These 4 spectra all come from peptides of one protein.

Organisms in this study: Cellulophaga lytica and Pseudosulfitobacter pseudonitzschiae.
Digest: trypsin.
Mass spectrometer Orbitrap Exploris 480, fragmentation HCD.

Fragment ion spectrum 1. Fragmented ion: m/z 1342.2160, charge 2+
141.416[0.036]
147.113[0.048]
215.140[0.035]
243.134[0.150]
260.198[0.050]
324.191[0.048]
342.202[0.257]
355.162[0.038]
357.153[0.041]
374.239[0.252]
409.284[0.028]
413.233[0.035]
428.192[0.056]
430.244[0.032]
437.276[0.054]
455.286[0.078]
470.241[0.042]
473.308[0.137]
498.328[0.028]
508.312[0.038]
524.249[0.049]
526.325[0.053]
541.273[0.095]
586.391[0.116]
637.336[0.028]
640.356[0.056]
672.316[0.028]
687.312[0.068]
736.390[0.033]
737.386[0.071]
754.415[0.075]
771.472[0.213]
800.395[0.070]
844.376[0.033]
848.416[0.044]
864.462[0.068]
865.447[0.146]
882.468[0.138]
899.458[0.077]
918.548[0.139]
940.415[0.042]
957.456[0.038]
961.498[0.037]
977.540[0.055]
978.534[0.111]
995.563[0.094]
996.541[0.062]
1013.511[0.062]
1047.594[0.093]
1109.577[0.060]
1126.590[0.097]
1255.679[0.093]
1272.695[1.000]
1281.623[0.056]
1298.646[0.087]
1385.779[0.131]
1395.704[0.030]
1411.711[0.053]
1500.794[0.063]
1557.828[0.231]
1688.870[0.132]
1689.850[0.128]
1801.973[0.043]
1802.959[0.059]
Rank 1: ELVIANNQLMGDIPQEFGQLVNLK, high, 99%
Labelled peaks: 147.113 y1 | 260.198 y2 | 374.239 y3 | 473.308 y4 | 586.391 y5 | 771.472 y7 | 918.548 y8 | 1047.594 y9 | 1272.695 y11 | 1385.779 y12 | 1500.794 y13 | 1557.828 y14 | 1688.870 y15 | 1801.973 y16 | 243.134 b2 | 342.202 b3 | 455.286 b4 | 526.325 b5 | 754.415 b7 | 882.468 b8 | 995.563 b9 | 1126.590 b10 | 1298.646 b12 | 1411.711 b13 | 1255.679 y11-NH3 | 1013.511 y18-H2O 2+ | 324.191 b3-H2O | 437.276 b4-H2O | 508.312 b5-H2O | 736.390 b7-H2O | 737.386 b7-NH3 | 864.462 b8-H2O | 865.447 b8-NH3 | 977.540 b9-H2O | 978.534 b9-NH3 | 1109.577 b10-NH3 | 1281.623 b12-NH3 | 215.140 a2 | 498.328 a5 | 355.162 internal PQE | 357.153 internal NNQ | 428.192 internal ANNQ | 687.312 internal PQEFGQ

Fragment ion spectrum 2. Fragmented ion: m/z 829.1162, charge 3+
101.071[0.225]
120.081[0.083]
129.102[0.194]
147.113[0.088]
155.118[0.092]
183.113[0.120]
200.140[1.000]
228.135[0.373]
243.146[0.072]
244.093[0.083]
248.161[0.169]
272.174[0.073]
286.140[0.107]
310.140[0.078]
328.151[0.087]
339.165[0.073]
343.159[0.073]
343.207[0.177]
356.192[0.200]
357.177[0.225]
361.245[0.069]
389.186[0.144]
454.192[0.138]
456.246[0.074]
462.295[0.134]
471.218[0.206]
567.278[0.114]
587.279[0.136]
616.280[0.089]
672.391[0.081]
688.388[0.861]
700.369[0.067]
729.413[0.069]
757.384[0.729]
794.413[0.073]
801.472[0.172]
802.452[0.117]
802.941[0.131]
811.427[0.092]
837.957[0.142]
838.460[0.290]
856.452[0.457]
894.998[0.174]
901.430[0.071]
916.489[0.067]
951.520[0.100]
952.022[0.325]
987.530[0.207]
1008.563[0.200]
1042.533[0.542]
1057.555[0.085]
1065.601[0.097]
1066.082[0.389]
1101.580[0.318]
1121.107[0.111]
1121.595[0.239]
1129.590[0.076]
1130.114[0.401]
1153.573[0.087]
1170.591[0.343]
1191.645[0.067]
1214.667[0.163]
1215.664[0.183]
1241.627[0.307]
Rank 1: NLQDLNLAFNKINGEIPETITK, high, 99%
Labelled peaks: 147.113 y1 | 248.161 y2 | 361.245 y3 | 462.295 y4 | 688.388 y6 | 801.472 y7 | 987.530 y9 | 1101.580 y10 | 1214.667 y11 | 837.957 y15 2+ | 951.520 y17 2+ | 228.135 b2 | 356.192 b3 | 471.218 b4 | 811.427 b7 | 129.102 y1-H2O | 339.165 b3-NH3 | 454.192 b4-NH3 | 567.278 b5-NH3 | 200.140 a2 | 243.146 internal NK | 244.093 internal QD | 310.140 internal PET-H2O | 328.151 internal PET | 343.159 internal DLN | 357.177 internal LQD | 456.246 internal DLNL | 101.071 Imm-Q | 120.081 Imm-F | 1215.664 y11 isotope

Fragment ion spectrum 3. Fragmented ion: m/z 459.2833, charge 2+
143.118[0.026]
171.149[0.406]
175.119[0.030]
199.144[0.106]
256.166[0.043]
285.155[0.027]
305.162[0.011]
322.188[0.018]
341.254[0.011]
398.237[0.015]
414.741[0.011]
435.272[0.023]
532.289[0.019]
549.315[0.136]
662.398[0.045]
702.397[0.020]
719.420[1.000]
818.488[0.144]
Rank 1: VVGINLFR, high, 99%
Labelled peaks: 175.119 y1 | 322.188 y2 | 435.272 y3 | 549.315 y4 | 662.398 y5 | 719.420 y6 | 818.488 y7 | 199.144 b2 | 256.166 b3 | 305.162 y2-NH3 | 532.289 y4-NH3 | 702.397 y6-NH3 | 171.149 a2 | 285.155 internal GIN | 398.237 internal GINL

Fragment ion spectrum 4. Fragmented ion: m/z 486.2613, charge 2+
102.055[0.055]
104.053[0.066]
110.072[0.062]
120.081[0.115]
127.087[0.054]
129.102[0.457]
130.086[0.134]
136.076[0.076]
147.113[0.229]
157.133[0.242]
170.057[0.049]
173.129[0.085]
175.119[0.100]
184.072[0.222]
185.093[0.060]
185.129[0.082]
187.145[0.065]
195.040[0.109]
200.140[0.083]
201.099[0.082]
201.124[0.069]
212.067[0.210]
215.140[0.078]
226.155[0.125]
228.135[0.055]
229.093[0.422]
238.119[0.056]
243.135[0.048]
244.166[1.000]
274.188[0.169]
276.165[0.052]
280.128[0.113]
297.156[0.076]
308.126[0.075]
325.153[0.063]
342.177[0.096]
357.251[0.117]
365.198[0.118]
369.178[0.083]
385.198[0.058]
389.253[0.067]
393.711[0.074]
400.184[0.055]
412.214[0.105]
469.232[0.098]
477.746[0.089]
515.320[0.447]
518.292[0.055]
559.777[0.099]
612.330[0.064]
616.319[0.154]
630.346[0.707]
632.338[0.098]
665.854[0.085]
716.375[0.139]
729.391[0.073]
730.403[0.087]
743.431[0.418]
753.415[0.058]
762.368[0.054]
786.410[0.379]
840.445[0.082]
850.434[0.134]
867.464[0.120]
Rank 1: NNLDGTLPK, high, 99%
Labelled peaks: 147.113 y1 | 244.166 y2 | 357.251 y3 | 515.320 y5 | 630.346 y6 | 743.431 y7 | 229.093 b2 | 342.177 b3 | 129.102 y1-H2O | 130.086 y1-NH3 | 226.155 y2-H2O | 612.330 y6-H2O | 840.445 y8-NH3 | 212.067 b2-NH3 | 325.153 b3-NH3 | 201.099 a2 | 477.746 precursor-NH3 2+ | 187.145 internal TL-CO | 200.140 internal NL-CO | 215.140 internal TL | 228.135 internal NL | 400.184 internal NLDG

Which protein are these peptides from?
Disease resistance R13L4/SHOC-2-like LRR domain-containing protein (Celly_0752, F0RCA7, Cellulophaga lytica).

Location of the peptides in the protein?
VVGINLFR (67-74), NNLDGTLPK (75-83), NLQDLNLAFNKINGEIPETITK (90-111), ELVIANNQLMGDIPQEFGQLVNLK (213-236).

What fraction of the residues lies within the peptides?
63 of 275 amino acid residues (23%).